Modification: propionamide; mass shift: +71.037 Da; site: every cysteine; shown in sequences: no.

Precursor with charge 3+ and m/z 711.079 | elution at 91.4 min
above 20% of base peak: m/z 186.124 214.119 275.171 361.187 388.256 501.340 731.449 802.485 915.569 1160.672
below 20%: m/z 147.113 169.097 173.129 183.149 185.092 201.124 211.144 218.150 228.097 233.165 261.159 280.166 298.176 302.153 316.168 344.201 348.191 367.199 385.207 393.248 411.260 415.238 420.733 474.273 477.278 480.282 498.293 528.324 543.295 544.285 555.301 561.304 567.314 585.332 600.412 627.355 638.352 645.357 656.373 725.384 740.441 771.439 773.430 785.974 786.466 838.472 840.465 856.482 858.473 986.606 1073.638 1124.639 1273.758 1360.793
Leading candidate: NVFISPLSISSALAMVLLGAK
ID confidence: 0.99
PTMs: none; Chemical formula: C98H167N23O27S; Theoretical neutral mass: 2130.2122 Da; Matched intensity: 85%; Bond coverage: 18 of 20; Measured neutral mass: 2130.215 Da
Peak annotations:
y1 147.113
internal PL-28 183.149
internal SP 185.092
a2 186.124
y2-17 201.124
internal PL 211.144
b2 214.119
y2 218.150
internal FI-28 233.165
internal FI 261.159
y3 275.171
internal ISP-18 280.166
internal ISP 298.176
internal AMV 302.153
internal LAM 316.168
internal MVL 344.201
internal FIS 348.191
b3 361.187
internal SPLS 385.207
y4 388.256
internal ISPL 411.260
internal LAMV 415.238
b4 474.273
internal PLSIS 498.293
y5 501.340
y11-18(2+) 528.324
b5-18 543.295
b5 561.304
y6 600.412
y7 731.449
b7 771.439
y16(2+) 785.974
y8 802.485
b8-18 840.465
b8 858.473
y9 915.569
y10 986.606
y11 1073.638
y12 1160.672
y13 1273.758
y14 1360.793

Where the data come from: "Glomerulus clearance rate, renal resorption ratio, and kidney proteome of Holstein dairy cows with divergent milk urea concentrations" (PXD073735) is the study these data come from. Sample source (organism): Bos taurus. The peptides result from digestion with trypsin. Acquired on Q Exactive HF.